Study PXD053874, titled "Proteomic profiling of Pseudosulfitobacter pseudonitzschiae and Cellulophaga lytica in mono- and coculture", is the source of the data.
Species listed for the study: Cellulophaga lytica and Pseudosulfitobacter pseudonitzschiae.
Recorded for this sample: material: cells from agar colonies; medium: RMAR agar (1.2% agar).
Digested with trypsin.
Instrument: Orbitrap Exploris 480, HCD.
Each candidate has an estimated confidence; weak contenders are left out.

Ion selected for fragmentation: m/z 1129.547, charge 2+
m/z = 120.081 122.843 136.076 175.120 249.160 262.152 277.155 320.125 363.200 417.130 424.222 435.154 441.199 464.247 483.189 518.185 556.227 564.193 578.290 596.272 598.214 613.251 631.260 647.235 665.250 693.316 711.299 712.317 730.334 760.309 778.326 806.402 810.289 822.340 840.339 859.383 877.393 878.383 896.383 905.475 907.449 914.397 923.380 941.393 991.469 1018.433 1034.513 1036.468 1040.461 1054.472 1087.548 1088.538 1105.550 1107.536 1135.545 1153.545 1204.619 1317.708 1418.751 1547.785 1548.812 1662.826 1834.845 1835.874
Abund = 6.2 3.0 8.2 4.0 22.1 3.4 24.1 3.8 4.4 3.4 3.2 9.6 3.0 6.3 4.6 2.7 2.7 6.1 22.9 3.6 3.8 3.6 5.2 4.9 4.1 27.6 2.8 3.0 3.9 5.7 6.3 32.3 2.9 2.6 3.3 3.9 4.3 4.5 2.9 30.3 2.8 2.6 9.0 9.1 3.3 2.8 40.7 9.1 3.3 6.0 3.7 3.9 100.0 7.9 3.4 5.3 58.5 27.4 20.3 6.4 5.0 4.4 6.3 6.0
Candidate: LYFGDDETLVAEVIDNTTSR, 0.99
Elemental formula: C98H152N24O37 | Calculated mass: 2257.0750 Da | Bonds covered: 17 of 19 | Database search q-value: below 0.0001 | Source protein: S-adenosylmethionine:tRNA ribosyltransferase-isomerase (queA, F0RDQ5) | Taxon: Cellulophaga lytica | Observed mass: 2257.079 Da | Residues whose order the peaks leave open: L1-Y2, G4-D5
Ions assigned:
120.08: F immonium
136.08: Y immonium
175.12: y1
249.16: a2
262.15: y2
277.16: b2
320.13: internal FGD
363.20: y3
424.22: b3
435.15: internal FGDD
464.25: y4
483.19: internal YFGD
578.29: y5
596.27: b5
693.32: y6
711.30: b6
806.40: y7
822.34: b7-H2O
840.34: b7
905.48: y8
923.38: b8-H2O
941.39: b8
991.47: y18^2
1034.51: y9
1036.47: b9-H2O
1054.47: b9
1087.55: y10-H2O
1088.54: y10-NH3
1105.55: y10
1135.55: b10-H2O
1153.55: b10
1204.62: y11
1317.71: y12
1418.75: y13
1547.79: y14
1662.83: y15
1834.85: y17